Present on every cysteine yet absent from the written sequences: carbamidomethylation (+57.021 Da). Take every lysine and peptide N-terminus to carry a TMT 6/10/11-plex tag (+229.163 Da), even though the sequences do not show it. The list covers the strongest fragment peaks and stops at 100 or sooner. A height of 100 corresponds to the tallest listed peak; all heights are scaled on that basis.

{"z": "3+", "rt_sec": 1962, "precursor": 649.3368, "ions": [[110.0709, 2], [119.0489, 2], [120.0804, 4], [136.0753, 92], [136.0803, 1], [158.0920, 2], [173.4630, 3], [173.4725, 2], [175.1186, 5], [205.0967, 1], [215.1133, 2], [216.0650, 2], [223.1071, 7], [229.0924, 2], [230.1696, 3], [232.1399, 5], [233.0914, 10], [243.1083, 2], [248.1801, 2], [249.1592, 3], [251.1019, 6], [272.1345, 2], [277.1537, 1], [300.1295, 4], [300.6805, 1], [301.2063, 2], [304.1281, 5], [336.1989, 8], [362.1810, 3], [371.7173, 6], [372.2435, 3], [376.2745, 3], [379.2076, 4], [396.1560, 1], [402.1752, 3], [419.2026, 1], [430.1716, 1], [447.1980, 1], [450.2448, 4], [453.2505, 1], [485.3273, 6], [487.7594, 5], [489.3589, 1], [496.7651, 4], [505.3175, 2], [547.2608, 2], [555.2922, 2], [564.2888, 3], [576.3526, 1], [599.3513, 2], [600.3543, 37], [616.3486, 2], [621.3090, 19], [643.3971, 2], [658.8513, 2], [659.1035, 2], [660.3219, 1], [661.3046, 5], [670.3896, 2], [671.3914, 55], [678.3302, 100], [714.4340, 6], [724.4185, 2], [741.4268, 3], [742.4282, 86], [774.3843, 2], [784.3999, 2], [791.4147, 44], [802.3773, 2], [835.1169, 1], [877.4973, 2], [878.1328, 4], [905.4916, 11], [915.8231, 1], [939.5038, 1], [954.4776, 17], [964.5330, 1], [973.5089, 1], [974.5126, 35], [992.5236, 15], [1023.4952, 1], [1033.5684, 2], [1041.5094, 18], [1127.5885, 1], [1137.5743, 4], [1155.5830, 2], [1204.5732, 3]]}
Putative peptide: AALDAAYSYLGGNAFGR
Confidence in the match: confident
Alternatives: -
Calculated monoisotopic mass: 1944.9897 Da
Share of listed intensity explained: 88%
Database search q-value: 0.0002
Source protein: V-type proton ATPase subunit C (CTHT_0059350, G0SEQ7)
Position in protein: 328-344
Organism: Chaetomium thermophilum
Residues whose order the peaks leave open: none
What each peak is:
y1+ +R: 175.12
y2+ +G: 232.14
y3+ +F: 379.21
y4+ +A: 450.24
y5+ +N: 564.29
y6+ +G: 621.31
y7+ +G: 678.33
y8+ +L: 791.41
y9+ +Y: 954.48
y10+ +S: 1041.51
y11+ +Y: 1204.57
b1+ +A: 301.21
b2+ +A: 372.24
b3+ +L: 485.33
b4+ +D: 600.35
b5+ +A: 671.39
b6+ +A: 742.43
b7+ +Y: 905.49
b8+ +S: 992.52
b9+ +Y: 1155.58
y1-NH3+: 158.09
y2-NH3+: 215.11
y3-NH3+: 362.18
y5-NH3+: 547.26
y7-NH3+: 661.30
y8-NH3+: 774.38
y10-H2O+: 1023.50
b6-H2O+: 724.42
b8-H2O+: 974.51
b9-H2O+: 1137.57
a5+: 643.40
a6+: 714.43
a7+: 877.50
a8+: 964.53
a9+: 1127.59
int. FG: 205.10
int. YS-CO: 223.11
int. GGN: 229.09
int. YS-H2O: 233.09
int. GNA: 243.11
int. YL-CO: 249.16
int. YS: 251.10
int. YL: 277.15
int. GGNA: 300.13
Imm-F: 120.08
Imm-Y: 136.08
cleaved tag: 230.17

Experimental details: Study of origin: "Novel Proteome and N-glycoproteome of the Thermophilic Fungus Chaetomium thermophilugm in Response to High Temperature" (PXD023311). Sample source (organism): Thermochaetoides thermophila. Protease for the digest: trypsin. The measurements used Q Exactive Plus as the mass spectrometer and HCD for fragmentation.